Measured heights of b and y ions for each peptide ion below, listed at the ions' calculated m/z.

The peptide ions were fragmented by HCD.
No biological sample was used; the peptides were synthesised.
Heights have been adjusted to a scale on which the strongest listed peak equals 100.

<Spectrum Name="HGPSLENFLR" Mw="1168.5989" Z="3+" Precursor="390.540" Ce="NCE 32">
<mz>175.119 195.088 288.203 379.172 435.271 492.257 549.314 621.299 678.357 735.342</mz>
<intensity>85.4 54.5 45.3 81.3 43.6 56.5 100.0 14.9 29.8 4.3</intensity>
<assignment>"y1" "b2" "y2" "b4" "y3" "b5" "y4" "b6" "y5" "b7"</assignment>
</Spectrum>

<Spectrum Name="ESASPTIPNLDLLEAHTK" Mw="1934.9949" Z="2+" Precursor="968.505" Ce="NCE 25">
<mz>147.113 217.082 248.160 288.119 375.151 385.219 456.257 472.204 573.251 585.299 625.841 682.383 686.336 698.383 781.433 811.467 824.949 860.467 895.452 903.983 926.494 1010.515 1039.578 1125.542 1153.621 1250.674 1363.758 1464.806 1480.753 1561.858</mz>
<intensity>0.2 0.4 0.9 1.8 5.2 2.0 3.1 0.3 3.9 2.2 2.1 1.4 21.4 1.3 41.1 2.9 10.2 2.5 0.4 0.5 2.2 0.5 0.5 0.9 1.6 100.0 3.8 1.7 0.5 9.2</intensity>
<assignment>"y1" "b2" "y2" "b3" "b4" "y3" "y4" "b5" "b6" "y5" "y11^2" "y12^2" "b7" "y6" "y14^2" "y7" "y15^2" "y16^2" "b17^2" "y17^2" "y8" "b10" "y9" "b11" "y10" "y11" "y12" "y13" "b14" "y14"</assignment>
</Spectrum>

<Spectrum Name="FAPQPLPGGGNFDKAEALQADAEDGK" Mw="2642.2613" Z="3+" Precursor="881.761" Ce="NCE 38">
<mz>147.113 204.134 219.113 319.161 444.224 448.204 519.241 634.268 705.305 833.364 946.448 1017.485 1146.527 1217.564 1345.659 1607.755</mz>
<intensity>43.0 100.0 22.2 74.4 13.6 23.5 62.3 24.3 43.6 25.0 17.4 21.0 16.7 24.1 10.4 8.9</intensity>
<assignment>"y1" "y2" "b2" "y3" "b4" "y4" "y5" "y6" "y7" "y8" "y9" "y10" "y11" "y12" "y13" "y15"</assignment>
</Spectrum>

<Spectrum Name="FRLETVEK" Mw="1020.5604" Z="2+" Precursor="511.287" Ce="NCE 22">
<mz>147.113 276.155 304.177 375.224 438.235 476.271 546.303 647.351 746.420 875.462</mz>
<intensity>53.2 30.0 6.4 5.2 7.1 15.6 20.6 10.0 52.7 100.0</intensity>
<assignment>"y1" "y2" "b2" "y3" "b7^2" "y4" "b4" "b5" "b6" "b7"</assignment>
</Spectrum>

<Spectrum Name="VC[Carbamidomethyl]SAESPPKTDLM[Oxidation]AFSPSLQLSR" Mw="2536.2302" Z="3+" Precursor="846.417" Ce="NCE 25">
<mz>175.119 260.106 262.151 347.138 375.235 400.735 418.175 444.251 503.294 517.785 547.218 553.304 586.766 616.378 626.821 634.250 643.308 683.363 703.410 716.826 731.303 752.345 800.462 825.879 869.395 887.495 903.975 952.501 956.451 996.017 1034.563 1057.498 1060.538 1096.057 1105.600 1138.551 1139.573 1172.525 1219.588 1252.635 1285.609 1365.719 1432.645 1480.746 1503.682 1650.750 1737.782 1806.942</mz>
<intensity>2.3 46.5 5.1 12.2 4.8 28.7 8.4 12.4 6.0 2.5 16.9 1.5 2.5 3.7 5.3 14.8 4.8 2.4 5.3 17.5 1.2 25.3 100.0 12.5 18.4 71.3 5.5 59.3 0.5 38.5 27.8 0.7 17.7 14.2 19.2 0.5 54.2 4.0 1.7 4.2 5.0 0.9 2.2 0.7 2.9 1.4 2.4 0.7</intensity>
<assignment>"y1" "b2" "y2" "b3" "y3" "y7^2" "b4" "y8^2" "y4" "y9^2" "b5" "y10^2" "b11^2" "y5" "y11^2" "b6" "b12^2" "y12^2" "y6" "b13^2" "b7" "b14^2" "y7" "b15^2" "b16^2" "y8" "y16^2" "y17^2" "b9" "y18^2" "y9" "b10" "y19^2" "y20^2" "y10" "b21^2" "y21^2" "b11" "y22^2" "y11" "b12" "y12" "b13" "y13" "b14" "b15" "b16" "y16"</assignment>
</Spectrum>

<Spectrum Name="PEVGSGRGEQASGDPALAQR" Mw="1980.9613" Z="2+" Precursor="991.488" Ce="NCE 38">
<mz>175.119 227.103 303.178 326.171 374.215 383.193 487.299 558.336 655.389 664.297 683.347 712.824 728.369 740.369 748.342 756.879 770.416 800.395 804.884 827.437 828.906 869.411 878.440 914.469 985.506 997.470 1068.507 1113.565 1155.539 1212.560 1242.607 1299.629 1327.587 1495.677 1608.761 1679.798</mz>
<intensity>8.8 6.6 1.9 1.6 2.5 0.5 1.0 0.6 100.0 3.4 3.1 0.7 0.5 0.6 1.5 0.6 0.3 0.2 0.3 1.0 0.5 3.1 5.5 1.9 1.9 1.1 0.8 1.4 0.6 1.2 0.5 2.6 38.0 0.8 0.2 0.2</intensity>
<assignment>"y1" "b2" "y2" "b3" "y3" "b4" "y4" "y5" "y6" "b14^2" "b7" "b15^2" "y14^2" "b8" "b16^2" "y15^2" "y7" "y16^2" "b17^2" "y8" "y17^2" "b9" "y18^2" "y9" "y10" "b10" "b11" "y11" "b12" "b13" "y12" "y13" "b14" "b16" "b17" "b18"</assignment>
</Spectrum>

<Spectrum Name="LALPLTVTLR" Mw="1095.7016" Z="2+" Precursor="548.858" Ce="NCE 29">
<mz>175.119 185.128 288.203 298.213 389.251 395.265 400.255 456.797 488.319 589.367 702.451 799.504 912.588 983.625</mz>
<intensity>1.8 37.4 0.5 6.0 3.4 1.2 55.1 15.1 4.9 23.8 11.9 100.0 8.3 4.0</intensity>
<assignment>"y1" "b2" "y2" "b3" "y3" "b4" "y7^2" "y8^2" "y4" "y5" "y6" "y7" "y8" "y9"</assignment>
</Spectrum>

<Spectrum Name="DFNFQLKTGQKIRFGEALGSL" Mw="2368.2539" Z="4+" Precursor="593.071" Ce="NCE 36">
<mz>132.102 219.134 263.103 276.155 377.146 524.214 589.319 637.336 661.015 698.709 710.883 717.716 788.933 802.960 859.502 955.500 991.018 994.499 1076.071</mz>
<intensity>100.0 35.8 23.6 2.7 14.1 5.5 3.5 5.7 11.0 2.1 1.6 3.7 3.6 5.6 5.4 5.9 21.9 2.5 8.9</intensity>
<assignment>"y1" "y2" "b2" "y3" "b3" "b4" "y6" "b16^3" "b17^3" "b18^3" "b12^2" "b19^3" "b13^2" "y15^2" "y16^2" "b16^2" "b17^2" "b8" "b19^2"</assignment>
</Spectrum>

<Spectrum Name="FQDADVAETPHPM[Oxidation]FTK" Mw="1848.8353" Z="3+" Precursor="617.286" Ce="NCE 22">
<mz>147.113 248.160 276.134 388.692 391.161 395.229 437.218 462.198 487.742 552.263 577.225 587.782 606.270 637.316 639.317 676.294 694.829 730.348 776.376 787.861 851.891 873.429 876.373 974.476 977.421 1103.519 1174.556</mz>
<intensity>2.6 0.6 50.5 1.0 11.4 0.7 4.8 3.6 4.2 2.5 3.3 19.3 6.0 12.2 5.3 2.3 17.4 17.6 0.5 100.0 4.7 6.4 1.3 3.1 0.6 2.1 2.8</intensity>
<assignment>"y1" "y2" "b2" "y6^2" "b3" "y3" "y7^2" "b4" "y8^2" "y9^2" "b5" "y10^2" "b11^2" "y11^2" "y5" "b6" "y12^2" "y13^2" "y6" "y14^2" "y15^2" "y7" "b8" "y8" "b9" "y9" "y10"</assignment>
</Spectrum>

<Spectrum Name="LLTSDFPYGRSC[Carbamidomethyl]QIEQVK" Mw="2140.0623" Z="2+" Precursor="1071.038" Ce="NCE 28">
<mz>147.113 227.175 246.181 328.223 374.240 503.282 530.282 732.867 763.359 806.401 948.451 957.954 1464.726 1611.795 1638.794 1767.837</mz>
<intensity>15.2 15.0 19.6 14.3 21.4 20.1 15.0 18.5 11.3 100.0 15.8 27.8 27.2 18.3 13.7 18.8</intensity>
<assignment>"y1" "b2" "y2" "b3" "y3" "y4" "b5" "y12^2" "b13^2" "y13^2" "b16^2" "y16^2" "y12" "y13" "b14" "b15"</assignment>
</Spectrum>

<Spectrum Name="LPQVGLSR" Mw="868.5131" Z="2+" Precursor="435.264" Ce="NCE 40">
<mz>175.119 211.144 262.151 339.203 375.235 378.722 432.257 531.325 659.383 756.436</mz>
<intensity>97.7 22.9 38.9 6.3 3.5 28.4 79.9 100.0 87.9 23.2</intensity>
<assignment>"y1" "b2" "y2" "b3" "y3" "y7^2" "y4" "y5" "y6" "y7"</assignment>
</Spectrum>